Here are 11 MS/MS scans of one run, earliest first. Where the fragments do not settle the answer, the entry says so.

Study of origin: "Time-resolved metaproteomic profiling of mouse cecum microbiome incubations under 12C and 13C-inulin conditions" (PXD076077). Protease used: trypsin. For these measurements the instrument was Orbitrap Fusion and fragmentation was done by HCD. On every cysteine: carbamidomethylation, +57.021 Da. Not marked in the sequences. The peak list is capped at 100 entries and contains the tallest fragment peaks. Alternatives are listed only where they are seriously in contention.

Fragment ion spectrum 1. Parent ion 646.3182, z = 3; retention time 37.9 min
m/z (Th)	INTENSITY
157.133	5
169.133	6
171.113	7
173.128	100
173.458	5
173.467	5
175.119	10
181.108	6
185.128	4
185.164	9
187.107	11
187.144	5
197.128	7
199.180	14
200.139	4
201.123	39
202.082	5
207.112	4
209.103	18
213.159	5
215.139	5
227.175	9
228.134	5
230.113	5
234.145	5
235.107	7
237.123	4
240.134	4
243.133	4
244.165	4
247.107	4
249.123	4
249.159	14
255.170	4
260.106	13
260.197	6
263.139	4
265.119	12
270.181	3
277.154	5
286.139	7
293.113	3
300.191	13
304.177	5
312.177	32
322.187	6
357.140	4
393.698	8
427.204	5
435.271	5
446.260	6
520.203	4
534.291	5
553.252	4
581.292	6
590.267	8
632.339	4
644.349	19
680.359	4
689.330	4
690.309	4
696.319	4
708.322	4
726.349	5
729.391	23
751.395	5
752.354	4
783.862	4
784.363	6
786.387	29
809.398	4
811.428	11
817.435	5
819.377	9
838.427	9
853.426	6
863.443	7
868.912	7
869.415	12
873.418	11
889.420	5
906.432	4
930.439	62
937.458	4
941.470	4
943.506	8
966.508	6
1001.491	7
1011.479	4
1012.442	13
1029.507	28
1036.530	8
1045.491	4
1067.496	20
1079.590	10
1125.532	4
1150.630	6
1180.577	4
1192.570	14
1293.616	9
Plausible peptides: unidentified

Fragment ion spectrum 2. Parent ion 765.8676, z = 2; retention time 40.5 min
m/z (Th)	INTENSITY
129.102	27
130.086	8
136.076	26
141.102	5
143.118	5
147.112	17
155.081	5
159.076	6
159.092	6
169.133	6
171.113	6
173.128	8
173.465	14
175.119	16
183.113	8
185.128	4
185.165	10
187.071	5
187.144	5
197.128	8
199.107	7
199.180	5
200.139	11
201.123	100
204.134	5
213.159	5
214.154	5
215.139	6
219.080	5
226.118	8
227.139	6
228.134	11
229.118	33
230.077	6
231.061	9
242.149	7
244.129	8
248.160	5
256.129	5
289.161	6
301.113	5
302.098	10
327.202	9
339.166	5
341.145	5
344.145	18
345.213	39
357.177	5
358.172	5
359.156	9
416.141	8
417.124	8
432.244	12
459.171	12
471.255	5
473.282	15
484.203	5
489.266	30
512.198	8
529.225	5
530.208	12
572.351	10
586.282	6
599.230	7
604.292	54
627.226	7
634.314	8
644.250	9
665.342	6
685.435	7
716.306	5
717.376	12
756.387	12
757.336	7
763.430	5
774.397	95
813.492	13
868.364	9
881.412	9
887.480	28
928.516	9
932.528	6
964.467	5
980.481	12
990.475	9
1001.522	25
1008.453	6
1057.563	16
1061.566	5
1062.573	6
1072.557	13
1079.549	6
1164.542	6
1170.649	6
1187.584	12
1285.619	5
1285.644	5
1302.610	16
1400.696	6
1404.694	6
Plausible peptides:
- DLDDANIGLN(+0.98)GSPTK (confidence 0.99)
Marked peaks: 201.123 = a(2) | 774.397 = y(8) | 604.292 = y(6) | 345.213 = y(3) | 229.118 = b(2) | 489.266 = y(5) | 887.480 = y(9) | 129.102 = y(1)-H2O | 1001.522 = y(10) | 344.145 = b(3) | 147.112 = y(1) | 1302.610 = y(13) | 1072.557 = y(11) | 459.171 = b(4) | 530.208 = b(5) | 756.387 = y(8)-H2O | 432.244 = y(4) | 717.376 = y(7) | 1187.584 = y(12) | 228.134 = NI internal | 200.139 = NI-CO internal | 302.098 = DDA internal | 644.250 = b(6) | 231.061 = DD internal | 327.202 = y(3)-H2O | 416.141 = DDAN internal | 130.086 = y(1)-NH3 | 512.198 = b(5)-H2O | 627.226 = b(6)-NH3 | 757.336 = b(7) | 199.107 = PT internal | 171.113 = IG internal | 159.076 = DA-CO internal | 586.282 = y(6)-H2O | 471.255 = y(5)-H2O | 143.118 = IG-CO internal | 301.113 = DAN internal | 187.071 = DA internal | 248.160 = y(2)

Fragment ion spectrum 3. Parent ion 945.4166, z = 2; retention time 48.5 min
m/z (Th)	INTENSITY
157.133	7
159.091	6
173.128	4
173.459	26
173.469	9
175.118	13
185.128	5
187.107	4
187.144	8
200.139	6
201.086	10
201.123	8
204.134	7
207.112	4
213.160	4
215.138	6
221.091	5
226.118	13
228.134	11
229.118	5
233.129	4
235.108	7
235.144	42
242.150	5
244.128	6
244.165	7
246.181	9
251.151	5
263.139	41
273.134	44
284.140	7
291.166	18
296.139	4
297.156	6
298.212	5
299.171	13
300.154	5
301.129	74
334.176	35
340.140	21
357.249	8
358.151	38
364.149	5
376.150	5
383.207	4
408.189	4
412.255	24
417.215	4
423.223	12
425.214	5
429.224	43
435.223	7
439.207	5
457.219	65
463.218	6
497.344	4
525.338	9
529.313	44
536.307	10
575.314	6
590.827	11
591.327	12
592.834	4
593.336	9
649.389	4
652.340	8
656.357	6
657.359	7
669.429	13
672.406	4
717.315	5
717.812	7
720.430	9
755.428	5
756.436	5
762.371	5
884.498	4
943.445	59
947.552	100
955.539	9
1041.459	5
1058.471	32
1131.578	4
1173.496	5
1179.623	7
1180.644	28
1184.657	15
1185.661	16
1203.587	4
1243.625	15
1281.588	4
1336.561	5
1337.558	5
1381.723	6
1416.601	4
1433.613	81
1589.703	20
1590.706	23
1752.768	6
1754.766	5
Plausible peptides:
- HYGVPYDN(+0.98)GVCAAFYR (confidence 0.99)
Marked peaks: 1433.613 = y(12) | 301.129 = b(2) | 457.219 = b(4) | 943.445 = y(8) | 273.134 = a(2) | 429.224 = a(4) | 358.151 = b(3) | 1058.471 = y(9) | 1590.706 = y(14) isotope | 340.140 = b(3)-H2O | 1589.703 = y(14) | 175.118 = y(1) | 717.812 = y(12)^2 isotope | 1752.768 = y(15) | 717.315 = y(12)^2 | 439.207 = b(4)-H2O | 1173.496 = y(10) | 1337.558 = y(11) isotope | 1336.561 = y(11) | 376.150 = PYD internal | 417.215 = YGVP internal

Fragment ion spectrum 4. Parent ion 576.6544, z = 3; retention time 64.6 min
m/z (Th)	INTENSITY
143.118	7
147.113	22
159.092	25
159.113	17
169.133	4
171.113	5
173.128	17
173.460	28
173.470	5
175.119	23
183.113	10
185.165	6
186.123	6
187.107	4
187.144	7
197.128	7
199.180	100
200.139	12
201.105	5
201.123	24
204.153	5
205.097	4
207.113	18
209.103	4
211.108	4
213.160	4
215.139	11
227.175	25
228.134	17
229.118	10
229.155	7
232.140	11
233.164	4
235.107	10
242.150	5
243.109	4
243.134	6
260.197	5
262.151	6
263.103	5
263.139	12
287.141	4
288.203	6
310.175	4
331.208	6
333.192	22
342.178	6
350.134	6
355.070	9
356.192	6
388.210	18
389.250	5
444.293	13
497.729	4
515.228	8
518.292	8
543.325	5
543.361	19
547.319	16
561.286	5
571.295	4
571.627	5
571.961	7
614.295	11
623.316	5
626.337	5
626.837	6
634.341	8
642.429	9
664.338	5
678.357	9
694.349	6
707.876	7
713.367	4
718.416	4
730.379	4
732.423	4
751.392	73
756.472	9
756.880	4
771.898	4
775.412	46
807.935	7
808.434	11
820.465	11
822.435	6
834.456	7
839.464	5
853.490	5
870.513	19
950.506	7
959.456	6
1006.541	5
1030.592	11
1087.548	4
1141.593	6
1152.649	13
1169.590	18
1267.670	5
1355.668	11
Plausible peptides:
- INNVGLIEVPMGTTLR via the M+1 peak (confidence 0.99)
Marked peaks: 775.412 = y(7) | 175.119 = y(1) | 388.210 = y(7)^2 | 228.134 = b(2) | 547.319 = y(5) | 200.139 = a(2) | 678.357 = y(6) | 342.178 = b(3) | 288.203 = y(2) | 186.123 = y(3)-H2O^2 | 389.250 = y(3) | 211.108 = b(2)-NH3

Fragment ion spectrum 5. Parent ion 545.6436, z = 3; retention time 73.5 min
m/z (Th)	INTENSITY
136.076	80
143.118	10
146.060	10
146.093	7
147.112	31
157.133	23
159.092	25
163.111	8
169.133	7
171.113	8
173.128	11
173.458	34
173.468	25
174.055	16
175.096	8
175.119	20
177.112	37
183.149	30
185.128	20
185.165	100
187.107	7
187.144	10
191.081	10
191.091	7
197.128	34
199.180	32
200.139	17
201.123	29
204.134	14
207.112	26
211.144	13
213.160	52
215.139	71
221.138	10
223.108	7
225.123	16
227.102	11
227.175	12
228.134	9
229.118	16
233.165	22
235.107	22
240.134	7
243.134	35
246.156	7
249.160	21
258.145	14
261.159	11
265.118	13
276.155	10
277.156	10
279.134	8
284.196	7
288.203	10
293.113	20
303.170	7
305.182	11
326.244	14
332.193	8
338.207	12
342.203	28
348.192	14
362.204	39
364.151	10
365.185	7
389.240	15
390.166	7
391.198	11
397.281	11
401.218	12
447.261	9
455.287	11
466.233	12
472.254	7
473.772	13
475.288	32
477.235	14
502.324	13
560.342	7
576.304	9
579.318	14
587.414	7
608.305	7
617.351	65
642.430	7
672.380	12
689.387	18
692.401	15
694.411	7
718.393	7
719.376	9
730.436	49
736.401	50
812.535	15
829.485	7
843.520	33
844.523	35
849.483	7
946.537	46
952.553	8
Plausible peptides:
- LVIAYEPIW(+3.99)AIGTGK (confidence 0.75)
- IVIAYEPIW(+3.99)AIGTGK (confidence 0.15)
The I/L forms fit the peaks equally well.
Marked peaks (top candidate): 185.165 = a(2) | 136.076 = imm Y | 213.160 = b(2) | 736.401 = y(7) | 946.537 = y(9) | 362.204 = y(4) | 475.288 = y(5) | 147.112 = y(1) | 159.092 = imm W | 689.387 = b(6) | 348.192 = IAY internal | 477.235 = IAYE internal | 326.244 = b(3) | 204.134 = y(2) | 473.772 = y(9)^2 | 401.218 = PIW(+3.99) internal | 397.281 = b(4) | 305.182 = y(3) | 364.151 = AYE internal | 447.261 = VIAY internal | 719.376 = y(7)-NH3 | 187.107 = y(2)-NH3 | 390.166 = YEP internal | 849.483 = y(8) | 718.393 = y(7)-H2O | 472.254 = PIW(+3.99)A internal | 284.196 = VIA internal | 560.342 = b(5)

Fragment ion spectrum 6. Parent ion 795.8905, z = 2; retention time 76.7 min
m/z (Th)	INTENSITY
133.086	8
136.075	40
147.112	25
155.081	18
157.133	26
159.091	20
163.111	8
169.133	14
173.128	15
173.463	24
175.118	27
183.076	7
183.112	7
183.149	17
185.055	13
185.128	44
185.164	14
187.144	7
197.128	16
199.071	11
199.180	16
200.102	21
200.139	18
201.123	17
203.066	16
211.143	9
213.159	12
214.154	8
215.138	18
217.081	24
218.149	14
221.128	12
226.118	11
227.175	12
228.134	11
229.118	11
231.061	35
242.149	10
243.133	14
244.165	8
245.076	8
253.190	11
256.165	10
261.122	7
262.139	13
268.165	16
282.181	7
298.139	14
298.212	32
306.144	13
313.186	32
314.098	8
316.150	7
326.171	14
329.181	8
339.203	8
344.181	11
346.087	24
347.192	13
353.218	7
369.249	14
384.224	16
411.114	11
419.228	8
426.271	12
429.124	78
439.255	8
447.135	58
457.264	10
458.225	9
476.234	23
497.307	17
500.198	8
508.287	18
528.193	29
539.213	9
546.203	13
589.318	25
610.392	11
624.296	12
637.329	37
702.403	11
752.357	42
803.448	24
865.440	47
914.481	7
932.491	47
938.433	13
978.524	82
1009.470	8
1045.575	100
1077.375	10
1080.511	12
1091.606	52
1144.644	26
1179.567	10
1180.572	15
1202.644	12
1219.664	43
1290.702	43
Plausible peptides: unassigned

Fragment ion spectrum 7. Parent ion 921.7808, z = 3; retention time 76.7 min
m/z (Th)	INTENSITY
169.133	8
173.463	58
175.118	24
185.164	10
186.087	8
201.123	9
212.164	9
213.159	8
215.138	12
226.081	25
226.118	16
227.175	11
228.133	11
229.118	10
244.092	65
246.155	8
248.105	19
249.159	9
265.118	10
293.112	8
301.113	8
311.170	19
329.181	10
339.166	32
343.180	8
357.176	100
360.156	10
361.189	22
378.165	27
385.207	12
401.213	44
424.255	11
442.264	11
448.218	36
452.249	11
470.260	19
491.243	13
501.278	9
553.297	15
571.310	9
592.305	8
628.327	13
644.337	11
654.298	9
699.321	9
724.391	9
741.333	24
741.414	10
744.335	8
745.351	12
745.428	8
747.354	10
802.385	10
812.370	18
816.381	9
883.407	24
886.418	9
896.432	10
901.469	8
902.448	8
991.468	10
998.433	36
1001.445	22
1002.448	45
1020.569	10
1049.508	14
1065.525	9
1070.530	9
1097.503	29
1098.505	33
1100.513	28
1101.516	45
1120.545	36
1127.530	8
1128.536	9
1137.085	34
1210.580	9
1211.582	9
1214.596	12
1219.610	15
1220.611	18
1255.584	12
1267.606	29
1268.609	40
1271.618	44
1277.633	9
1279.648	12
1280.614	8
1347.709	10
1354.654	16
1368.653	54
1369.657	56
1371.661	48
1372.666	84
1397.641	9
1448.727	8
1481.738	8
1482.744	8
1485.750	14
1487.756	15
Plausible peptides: unassigned

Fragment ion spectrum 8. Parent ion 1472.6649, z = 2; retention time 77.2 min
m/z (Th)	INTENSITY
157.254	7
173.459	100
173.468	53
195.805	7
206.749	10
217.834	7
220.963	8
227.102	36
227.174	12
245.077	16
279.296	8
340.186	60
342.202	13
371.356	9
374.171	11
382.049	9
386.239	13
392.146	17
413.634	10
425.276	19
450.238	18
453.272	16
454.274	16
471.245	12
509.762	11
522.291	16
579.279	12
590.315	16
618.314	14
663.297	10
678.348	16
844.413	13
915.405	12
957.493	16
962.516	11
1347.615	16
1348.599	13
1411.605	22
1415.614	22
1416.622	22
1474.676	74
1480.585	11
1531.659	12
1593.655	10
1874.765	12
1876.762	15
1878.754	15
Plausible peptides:
- LLDEFPELISMEDPYDENDVEGM(+15.99)VK via the M+1 peak (confidence 0.90)
Marked peaks: 1411.605 = y(12) | 1415.614 = y(24)^2 | 450.238 = y(4) | 590.315 = a(5) | 678.348 = y(6) | 957.493 = b(8) | 1347.615 = y(12)-CH4SO | 618.314 = b(5) | 844.413 = b(7) | 342.202 = b(3) | 386.239 = y(4)-CH4SO | 471.245 = b(4) | 579.279 = y(5) | 227.174 = b(2)

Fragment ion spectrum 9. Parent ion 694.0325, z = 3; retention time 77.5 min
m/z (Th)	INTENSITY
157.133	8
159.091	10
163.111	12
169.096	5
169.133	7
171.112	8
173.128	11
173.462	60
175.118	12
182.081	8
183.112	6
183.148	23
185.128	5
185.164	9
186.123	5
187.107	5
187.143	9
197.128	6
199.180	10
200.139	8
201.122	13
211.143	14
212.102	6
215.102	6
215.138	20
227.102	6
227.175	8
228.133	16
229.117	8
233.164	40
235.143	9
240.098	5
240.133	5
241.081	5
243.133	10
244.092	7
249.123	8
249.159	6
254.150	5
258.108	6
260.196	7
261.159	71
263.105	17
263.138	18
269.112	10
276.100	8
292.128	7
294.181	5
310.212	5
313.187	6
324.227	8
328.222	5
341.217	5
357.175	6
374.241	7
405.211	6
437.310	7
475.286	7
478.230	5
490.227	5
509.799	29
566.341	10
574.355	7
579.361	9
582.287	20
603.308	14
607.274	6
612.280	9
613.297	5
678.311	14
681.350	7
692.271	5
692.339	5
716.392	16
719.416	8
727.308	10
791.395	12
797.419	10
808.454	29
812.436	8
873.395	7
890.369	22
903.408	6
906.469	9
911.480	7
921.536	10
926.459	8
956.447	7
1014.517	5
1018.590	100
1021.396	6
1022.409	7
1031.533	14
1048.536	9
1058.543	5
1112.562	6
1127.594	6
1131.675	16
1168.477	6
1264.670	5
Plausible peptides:
- TLLYQ(+0.98)VPGGMLSNMVSQLK (confidence 0.65)
Marked peaks: 215.138 = b(2) | 906.469 = y(8) | 187.143 = a(2) | 260.196 = y(2) | 681.350 = y(13)^2 | 574.355 = y(5) | 475.286 = y(4) | 197.128 = b(2)-H2O | 310.212 = b(3)-H2O | 328.222 = b(3)

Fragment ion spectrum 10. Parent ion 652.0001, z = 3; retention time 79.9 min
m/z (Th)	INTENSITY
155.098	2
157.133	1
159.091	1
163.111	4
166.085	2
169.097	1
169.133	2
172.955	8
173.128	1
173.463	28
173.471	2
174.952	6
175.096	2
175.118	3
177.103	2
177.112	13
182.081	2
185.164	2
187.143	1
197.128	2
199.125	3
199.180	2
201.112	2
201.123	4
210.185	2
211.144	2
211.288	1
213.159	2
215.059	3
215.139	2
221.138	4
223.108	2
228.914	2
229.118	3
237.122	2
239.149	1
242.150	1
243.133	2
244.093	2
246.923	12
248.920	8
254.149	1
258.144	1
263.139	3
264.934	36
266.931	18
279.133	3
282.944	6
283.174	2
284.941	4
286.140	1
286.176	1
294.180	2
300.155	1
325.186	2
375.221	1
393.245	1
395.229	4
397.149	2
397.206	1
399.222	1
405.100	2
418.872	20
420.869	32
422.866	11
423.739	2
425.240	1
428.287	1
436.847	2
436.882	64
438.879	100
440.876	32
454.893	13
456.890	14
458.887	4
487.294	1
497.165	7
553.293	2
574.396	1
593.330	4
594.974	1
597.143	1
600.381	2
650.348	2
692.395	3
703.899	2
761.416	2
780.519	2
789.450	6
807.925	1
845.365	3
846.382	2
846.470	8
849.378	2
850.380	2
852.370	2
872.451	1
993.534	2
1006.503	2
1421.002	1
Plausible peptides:
- NPLFDEELFGPVAEVFK via the M+3 peak (confidence 0.85)
Marked peaks: 846.470 = y(8) | 789.450 = y(7) | 593.330 = y(5) | 395.229 = y(7)^2 | 845.365 = b(7) | 692.395 = y(6) | 993.534 = y(9) | 325.186 = b(3) | 197.128 = y(3)^2 | 294.180 = y(2) | 423.739 = y(8)^2 | 393.245 = y(3)

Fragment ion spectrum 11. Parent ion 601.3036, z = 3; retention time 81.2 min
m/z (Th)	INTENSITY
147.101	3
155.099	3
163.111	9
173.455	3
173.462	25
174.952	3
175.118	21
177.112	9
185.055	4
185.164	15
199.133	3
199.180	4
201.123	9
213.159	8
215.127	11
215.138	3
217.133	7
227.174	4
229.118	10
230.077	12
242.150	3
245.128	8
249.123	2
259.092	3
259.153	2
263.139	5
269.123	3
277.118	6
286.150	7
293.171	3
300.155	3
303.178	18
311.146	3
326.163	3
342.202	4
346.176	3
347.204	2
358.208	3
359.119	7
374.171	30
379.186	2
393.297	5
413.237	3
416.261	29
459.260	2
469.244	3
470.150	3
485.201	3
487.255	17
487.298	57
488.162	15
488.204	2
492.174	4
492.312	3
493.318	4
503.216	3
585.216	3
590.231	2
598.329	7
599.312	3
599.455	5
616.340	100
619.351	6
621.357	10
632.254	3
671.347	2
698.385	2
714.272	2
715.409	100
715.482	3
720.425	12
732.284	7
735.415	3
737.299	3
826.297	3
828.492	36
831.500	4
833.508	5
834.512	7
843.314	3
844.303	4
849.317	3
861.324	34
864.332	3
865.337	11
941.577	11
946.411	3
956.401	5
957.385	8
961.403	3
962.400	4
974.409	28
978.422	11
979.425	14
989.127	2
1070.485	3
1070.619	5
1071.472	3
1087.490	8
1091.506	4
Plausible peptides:
- N(+0.98)NEEPFEILVEAIQR (confidence 0.80)
- NN(+0.98)EEPFEILVEAIQR (confidence 0.20)
Same sequence; the site is what is uncertain.
Marked peaks (top candidate): 616.340 = y(5) | 715.409 = y(6) | 487.298 = y(4) | 828.492 = y(7) | 861.324 = b(7) | 374.171 = EPF internal | 416.261 = y(3) | 974.409 = b(8) | 175.118 = y(1) | 303.178 = y(2) | 487.255 = PFEI internal | 488.162 = b(4) | 185.164 = LV-CO internal | 230.077 = b(2) | 941.577 = y(8) | 229.118 = VE internal | 201.123 = VE-CO internal | 957.385 = b(8)-NH3 | 213.159 = LV internal | 245.128 = PF internal | 1087.490 = b(9) | 217.133 = PF-CO internal | 598.329 = y(5)-H2O | 359.119 = b(3) | 732.284 = b(6) | 286.150 = y(2)-NH3 | 277.118 = FE internal | 1070.619 = y(9) | 956.401 = b(8)-H2O | 844.303 = b(7)-NH3 | 342.202 = LVE internal | 227.174 = IL internal | 199.180 = IL-CO internal | 599.312 = y(5)-NH3 | 843.314 = b(7)-H2O | 358.208 = y(6)^2 | 300.155 = VEA internal | 503.216 = EEPF internal | 585.216 = b(5) | 470.150 = b(4)-H2O | 259.092 = EE internal | 242.150 = IQ internal | 946.411 = a(8) | 413.237 = LVEA internal | 249.123 = FE-CO internal | 714.272 = b(6)-H2O | 698.385 = y(6)-NH3